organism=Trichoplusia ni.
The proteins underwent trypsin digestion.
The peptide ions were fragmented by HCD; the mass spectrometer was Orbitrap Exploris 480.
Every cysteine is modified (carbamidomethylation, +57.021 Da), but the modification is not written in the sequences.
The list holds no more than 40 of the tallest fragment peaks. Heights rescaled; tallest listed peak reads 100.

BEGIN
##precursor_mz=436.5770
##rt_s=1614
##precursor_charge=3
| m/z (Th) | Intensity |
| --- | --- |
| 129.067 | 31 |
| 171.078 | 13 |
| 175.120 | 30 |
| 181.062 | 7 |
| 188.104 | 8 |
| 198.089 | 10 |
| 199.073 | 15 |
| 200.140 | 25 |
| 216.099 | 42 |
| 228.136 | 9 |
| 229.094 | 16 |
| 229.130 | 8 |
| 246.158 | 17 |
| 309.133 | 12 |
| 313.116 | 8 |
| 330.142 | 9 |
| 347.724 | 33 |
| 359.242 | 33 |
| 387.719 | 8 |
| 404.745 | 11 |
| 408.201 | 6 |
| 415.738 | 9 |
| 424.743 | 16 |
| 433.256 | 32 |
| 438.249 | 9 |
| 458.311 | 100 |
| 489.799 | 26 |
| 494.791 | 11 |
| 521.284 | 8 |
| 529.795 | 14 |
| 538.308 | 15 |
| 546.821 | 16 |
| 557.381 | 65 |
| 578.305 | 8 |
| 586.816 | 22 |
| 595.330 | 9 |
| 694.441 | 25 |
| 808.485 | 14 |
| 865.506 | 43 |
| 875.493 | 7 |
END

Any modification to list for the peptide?
The answer is no.

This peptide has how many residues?
Length: 12 residues.

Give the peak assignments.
[(175.120, "y1 +R"), (246.158, "y2 +A"), (359.242, "y3 +I"), (458.311, "y4 +V"), (557.381, "y5 +V"), (694.441, "y6 +H"), (347.724, "y6 2+"), (808.485, "y7 +N"), (404.745, "y7 2+"), (865.506, "y8 +G"), (433.256, "y8 2+"), (489.799, "y9 2+ +L"), (546.821, "y10 2+ +N"), (216.099, "b2 +TN"), (330.142, "b3 +N"), (229.130, "y2-NH3"), (424.743, "y8-NH3 2+"), (538.308, "y10-NH3 2+"), (595.330, "y11-NH3 2+"), (198.089, "b2-H2O"), (199.073, "b2-NH3"), (313.116, "b3-NH3"), (188.104, "a2"), (200.140, "internal NL-CO"), (228.136, "internal NL"), (229.094, "internal NN"), (309.133, "internal GNH"), (408.201, "internal GNHV")]

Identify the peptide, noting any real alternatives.
TNNLGNHVVIAR
Certainty: 99%

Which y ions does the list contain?
y1, y2, y3, y4, y5, y6, y7, y8, y9 and y10.

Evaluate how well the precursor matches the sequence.
Using the theoretical m/z of 436.5775, one obtains an error of -1.1 ppm.

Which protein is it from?
Large ribosomal subunit protein eL22 (LOC113495020, A0A7E5VM49), residues 73 to 84.

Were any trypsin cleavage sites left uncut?
It has none.